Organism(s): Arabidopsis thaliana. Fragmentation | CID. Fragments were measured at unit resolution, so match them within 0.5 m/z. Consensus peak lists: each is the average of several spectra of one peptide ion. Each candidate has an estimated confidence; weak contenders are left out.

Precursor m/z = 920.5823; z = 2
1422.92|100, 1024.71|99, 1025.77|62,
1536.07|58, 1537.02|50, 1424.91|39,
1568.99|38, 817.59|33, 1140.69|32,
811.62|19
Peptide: [iTRAQ8plex]-LLGLDTILNIVVPR (confidence 0.60); alternatively something else (confidence 0.40)
Fragment assignments:
ion	m/z
y9	1024.71
y9 iso1	1025.77
y13	1422.92
b12	1568.99